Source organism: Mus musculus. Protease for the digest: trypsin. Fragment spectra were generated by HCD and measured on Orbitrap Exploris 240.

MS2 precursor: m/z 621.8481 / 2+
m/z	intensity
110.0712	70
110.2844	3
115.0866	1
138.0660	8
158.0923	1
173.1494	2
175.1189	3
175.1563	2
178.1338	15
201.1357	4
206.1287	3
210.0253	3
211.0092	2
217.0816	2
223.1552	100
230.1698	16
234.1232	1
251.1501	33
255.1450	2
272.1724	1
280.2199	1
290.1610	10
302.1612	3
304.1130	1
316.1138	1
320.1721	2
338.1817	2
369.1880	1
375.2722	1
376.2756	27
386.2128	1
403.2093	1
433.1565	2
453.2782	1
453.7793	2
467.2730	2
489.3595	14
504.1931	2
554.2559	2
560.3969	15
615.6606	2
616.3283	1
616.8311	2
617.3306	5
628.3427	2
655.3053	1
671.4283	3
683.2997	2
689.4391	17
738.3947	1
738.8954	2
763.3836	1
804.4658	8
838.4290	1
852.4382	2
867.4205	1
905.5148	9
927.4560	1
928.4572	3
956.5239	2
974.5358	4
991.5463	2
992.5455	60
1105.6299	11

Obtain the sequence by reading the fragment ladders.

The neutral mass calculated from the precursor m/z 621.8481 and charge 2+ is 1241.682 Da.

y ions in order from the C-terminus, measured from water plus a proton (19.018):
y1 376.2756: +357.2578 = K(+229.16)
y2 489.3595: +113.0839 = L/I
y3 560.3969: +71.0374 = A
y4 689.4391: +129.0422 = E
y5 804.4658: +115.0267 = D
y6 905.5148: +101.0490 = T
y7 992.5455: +87.0307 = S
y8 1105.6299: +113.0844 = L/I
From the last y ion to the intact peptide (MH+): 137.06 = H

Reading the b ions from the N-terminus, with a proton (1.007) as the start:
b2 251.1501: +250.1428 = a gap (could be H + L/I, in either order)
b3 338.1817: +87.0316 = S
b5 554.2559: +216.0742 = a gap (could be D + T, or E + S, in either order)
b6 683.2997: +129.0438 = E
b8 867.4205: +184.1208 = a gap (could be A + L/I, in either order)
From the last b ion to the whole peptide (MH+ - H2O): 357.26 = K(+229.16)

Peptide matched to the spectrum: HISTDEALK[TMT6plex], computed mass 1241.682 Da. Caveat: nothing in these steps tells L from I.

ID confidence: 99%
Peaks accounted for: 110.0712 (imm H); 217.0816 (int(TD)); 223.1552 (a2+); 230.1698 (cleaved tag); 251.1501 (b2+); 304.1130 (int(STD)); 316.1138 (int(DEA)); 320.1721 (b3-H2O+); 338.1817 (b3+); 376.2756 (y1+); 433.1565 (int(STDE)); 489.3595 (y2+); 554.2559 (b5+); 560.3969 (y3+); 655.3053 (a6+); 671.4283 (y4-H2O+); 683.2997 (b6+); 689.4391 (y4+); 804.4658 (y5+); 867.4205 (b8+); 905.5148 (y6+); 974.5358 (y7-H2O+); 992.5455 (y7+); 1105.6299 (y8+)